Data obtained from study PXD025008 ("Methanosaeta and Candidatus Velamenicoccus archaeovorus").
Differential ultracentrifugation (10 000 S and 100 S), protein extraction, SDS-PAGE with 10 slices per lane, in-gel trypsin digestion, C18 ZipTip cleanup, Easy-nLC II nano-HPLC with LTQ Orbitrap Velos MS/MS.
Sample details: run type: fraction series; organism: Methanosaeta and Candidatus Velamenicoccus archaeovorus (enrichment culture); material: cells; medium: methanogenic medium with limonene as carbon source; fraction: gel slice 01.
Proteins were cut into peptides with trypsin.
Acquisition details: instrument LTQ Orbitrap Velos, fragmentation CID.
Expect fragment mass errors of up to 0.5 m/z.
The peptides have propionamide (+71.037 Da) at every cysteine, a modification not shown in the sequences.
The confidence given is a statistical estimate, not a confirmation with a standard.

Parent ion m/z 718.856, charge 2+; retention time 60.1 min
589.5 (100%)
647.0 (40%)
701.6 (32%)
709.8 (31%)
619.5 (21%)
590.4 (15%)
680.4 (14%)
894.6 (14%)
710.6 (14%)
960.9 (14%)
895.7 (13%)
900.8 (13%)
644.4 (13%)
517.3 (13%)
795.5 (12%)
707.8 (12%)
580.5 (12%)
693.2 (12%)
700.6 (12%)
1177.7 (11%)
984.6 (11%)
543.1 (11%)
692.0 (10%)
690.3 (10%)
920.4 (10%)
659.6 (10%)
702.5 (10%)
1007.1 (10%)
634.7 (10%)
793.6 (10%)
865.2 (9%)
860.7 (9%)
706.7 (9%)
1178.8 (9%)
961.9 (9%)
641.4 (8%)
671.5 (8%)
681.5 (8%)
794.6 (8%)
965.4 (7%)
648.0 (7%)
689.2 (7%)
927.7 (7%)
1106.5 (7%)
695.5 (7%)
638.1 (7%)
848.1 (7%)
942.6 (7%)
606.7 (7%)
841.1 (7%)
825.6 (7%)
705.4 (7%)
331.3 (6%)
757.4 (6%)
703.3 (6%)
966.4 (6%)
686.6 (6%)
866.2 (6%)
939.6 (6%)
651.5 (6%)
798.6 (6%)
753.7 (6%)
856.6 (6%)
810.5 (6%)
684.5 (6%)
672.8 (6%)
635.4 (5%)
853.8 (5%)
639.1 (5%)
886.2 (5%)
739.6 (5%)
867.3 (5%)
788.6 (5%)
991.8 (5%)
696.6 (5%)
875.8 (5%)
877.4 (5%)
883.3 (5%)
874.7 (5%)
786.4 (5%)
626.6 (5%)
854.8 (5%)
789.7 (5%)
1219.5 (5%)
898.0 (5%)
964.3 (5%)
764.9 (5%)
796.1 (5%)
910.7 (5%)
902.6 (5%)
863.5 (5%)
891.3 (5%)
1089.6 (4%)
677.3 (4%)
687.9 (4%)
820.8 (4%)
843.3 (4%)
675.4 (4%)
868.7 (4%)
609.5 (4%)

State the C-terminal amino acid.
K = lysine.

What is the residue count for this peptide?
Residue count: 13.

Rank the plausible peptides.
GSDPDATLYWLAK (confidence 99%)

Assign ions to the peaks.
[(331.3, "y3"), (517.3, "y4"), (543.1, "b6"), (589.5, "y10 2+"), (644.4, "b7"), (647.0, "y11 2+"), (680.4, "y5"), (681.5, "y5 M+1"), (709.8, "precursor-H2O 2+"), (757.4, "b8"), (793.6, "y6"), (894.6, "y7"), (920.4, "b9"), (1106.5, "b10"), (1177.7, "y10"), (1178.8, "y10 M+1"), (1219.5, "b11")]

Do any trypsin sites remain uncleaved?
No site was missed.